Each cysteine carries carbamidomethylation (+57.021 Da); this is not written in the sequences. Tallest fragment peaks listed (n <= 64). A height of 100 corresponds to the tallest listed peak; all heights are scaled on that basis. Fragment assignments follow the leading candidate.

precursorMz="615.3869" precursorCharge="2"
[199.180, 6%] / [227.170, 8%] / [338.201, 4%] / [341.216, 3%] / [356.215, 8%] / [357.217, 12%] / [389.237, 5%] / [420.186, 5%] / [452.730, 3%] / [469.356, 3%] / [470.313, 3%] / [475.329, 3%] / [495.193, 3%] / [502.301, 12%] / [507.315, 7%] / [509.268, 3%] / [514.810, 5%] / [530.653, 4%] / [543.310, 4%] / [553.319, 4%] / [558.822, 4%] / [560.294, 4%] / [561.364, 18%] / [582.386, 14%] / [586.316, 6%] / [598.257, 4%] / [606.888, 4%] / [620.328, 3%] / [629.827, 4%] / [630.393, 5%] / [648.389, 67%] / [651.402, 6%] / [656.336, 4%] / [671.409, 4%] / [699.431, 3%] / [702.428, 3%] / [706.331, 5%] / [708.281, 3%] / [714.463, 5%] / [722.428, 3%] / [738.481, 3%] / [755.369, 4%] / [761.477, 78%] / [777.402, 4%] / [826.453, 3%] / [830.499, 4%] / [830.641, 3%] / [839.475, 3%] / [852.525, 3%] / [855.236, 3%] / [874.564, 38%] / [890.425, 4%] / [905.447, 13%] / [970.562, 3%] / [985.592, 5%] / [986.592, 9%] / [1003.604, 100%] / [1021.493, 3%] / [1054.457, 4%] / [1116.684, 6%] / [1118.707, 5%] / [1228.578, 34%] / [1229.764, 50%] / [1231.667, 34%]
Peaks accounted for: {"y4": 561.364, "y5": 648.389, "y6": 761.477, "y7": 874.564, "y8": 1003.604, "y8^2": 502.301, "y9": 1116.684, "b3": 356.215, "b5": 582.386, "y5-H2O": 630.393, "y8-H2O": 985.592, "y8-NH3": 986.592, "b3-H2O": 338.201, "b6-H2O": 651.402, "a2": 199.180, "p-NH3^2": 606.888, "p": 1229.764}
Top candidate: ILEIISSLK[hydroxyisobutyryl]K 0.75; ILEIISSLKK[hydroxyisobutyryl] 0.15
From protein: Beta-hexosaminidase subunit beta (Hexb, P20060)
Neutral mass: 1228.759 Da

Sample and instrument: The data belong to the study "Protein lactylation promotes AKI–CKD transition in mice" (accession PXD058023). The sample material stems from Mus musculus. Sample details: material: kidney. The proteins had been digested by trypsin. Acquisition was done on timsTOF Pro. Processing: isotope clusters collapsed and converted to charge 1; other peaks left as measured.